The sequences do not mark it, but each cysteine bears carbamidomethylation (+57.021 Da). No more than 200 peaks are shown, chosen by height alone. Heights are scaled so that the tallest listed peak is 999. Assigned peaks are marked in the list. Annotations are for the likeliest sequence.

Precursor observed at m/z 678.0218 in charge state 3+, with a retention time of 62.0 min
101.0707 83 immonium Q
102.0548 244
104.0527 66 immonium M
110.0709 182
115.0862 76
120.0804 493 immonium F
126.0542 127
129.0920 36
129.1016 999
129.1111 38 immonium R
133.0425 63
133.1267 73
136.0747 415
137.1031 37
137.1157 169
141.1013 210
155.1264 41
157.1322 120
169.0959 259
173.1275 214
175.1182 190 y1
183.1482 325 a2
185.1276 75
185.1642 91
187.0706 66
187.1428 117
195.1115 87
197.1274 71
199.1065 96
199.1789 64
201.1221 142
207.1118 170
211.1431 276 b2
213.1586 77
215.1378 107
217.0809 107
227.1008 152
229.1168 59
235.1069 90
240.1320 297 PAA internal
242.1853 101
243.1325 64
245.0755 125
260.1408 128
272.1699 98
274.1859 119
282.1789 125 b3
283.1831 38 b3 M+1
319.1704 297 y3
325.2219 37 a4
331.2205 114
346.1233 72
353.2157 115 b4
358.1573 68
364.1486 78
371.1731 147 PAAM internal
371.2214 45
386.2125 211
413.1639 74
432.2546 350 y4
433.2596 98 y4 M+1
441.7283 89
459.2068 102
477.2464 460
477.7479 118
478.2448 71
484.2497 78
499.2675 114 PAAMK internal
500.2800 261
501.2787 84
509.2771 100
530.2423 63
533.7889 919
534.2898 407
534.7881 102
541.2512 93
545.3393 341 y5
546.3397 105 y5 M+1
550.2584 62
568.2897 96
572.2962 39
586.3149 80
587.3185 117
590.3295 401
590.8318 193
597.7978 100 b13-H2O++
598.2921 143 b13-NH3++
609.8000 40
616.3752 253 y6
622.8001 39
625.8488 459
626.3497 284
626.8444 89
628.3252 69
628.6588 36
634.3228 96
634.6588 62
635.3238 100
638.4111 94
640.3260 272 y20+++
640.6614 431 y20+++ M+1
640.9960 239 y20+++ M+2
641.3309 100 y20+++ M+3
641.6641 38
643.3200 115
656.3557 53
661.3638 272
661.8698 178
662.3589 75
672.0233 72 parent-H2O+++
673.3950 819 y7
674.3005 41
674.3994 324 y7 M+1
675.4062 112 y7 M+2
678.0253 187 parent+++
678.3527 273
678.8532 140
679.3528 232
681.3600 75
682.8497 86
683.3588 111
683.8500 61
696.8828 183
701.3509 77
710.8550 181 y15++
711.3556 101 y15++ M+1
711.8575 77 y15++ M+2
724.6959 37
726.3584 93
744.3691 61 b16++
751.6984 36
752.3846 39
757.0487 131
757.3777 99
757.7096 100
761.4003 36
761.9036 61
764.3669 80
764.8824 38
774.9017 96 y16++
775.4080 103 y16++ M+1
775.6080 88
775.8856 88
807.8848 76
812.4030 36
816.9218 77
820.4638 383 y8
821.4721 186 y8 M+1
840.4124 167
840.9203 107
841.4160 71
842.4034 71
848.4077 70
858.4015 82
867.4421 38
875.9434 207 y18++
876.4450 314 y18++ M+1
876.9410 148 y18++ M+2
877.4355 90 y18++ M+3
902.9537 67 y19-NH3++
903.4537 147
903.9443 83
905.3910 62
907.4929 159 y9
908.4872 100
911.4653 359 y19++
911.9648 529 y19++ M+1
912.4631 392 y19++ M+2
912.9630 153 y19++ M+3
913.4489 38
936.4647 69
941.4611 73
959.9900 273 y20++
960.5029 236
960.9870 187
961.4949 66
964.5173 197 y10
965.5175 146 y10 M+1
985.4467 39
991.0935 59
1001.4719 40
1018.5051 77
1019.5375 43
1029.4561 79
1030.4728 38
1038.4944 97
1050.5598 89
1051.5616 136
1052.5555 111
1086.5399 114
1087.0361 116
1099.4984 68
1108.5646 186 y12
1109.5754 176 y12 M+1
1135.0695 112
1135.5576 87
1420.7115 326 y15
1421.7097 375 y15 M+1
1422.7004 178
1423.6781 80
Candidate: LPAAMKPSQGSGSFGAILGSR
Chance of being right: 0.99
PTMs: none
Formula: C88H146N26O27S
Precursor error: -6.7 ppm
Share of listed intensity explained: 40%
Bond coverage: 16 of 20
Protein match: Ubiquitin carboxyl-terminal hydrolase 37 (USP37, Q86T82)
Residues: 107-127
Protein's organism: Homo sapiens

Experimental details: Material from Homo sapiens was analysed. Sample details: extract: whole proteome; method: triplex SILAC (light/medium/heavy), basic reversed-phase fractionation, Q Exactive; silac mix: light lenalidomide 1 uM, medium lenalidomide 10 uM, heavy DMSO; fraction: 22. The proteins had been digested by trypsin. Precursors were fragmented using HCD.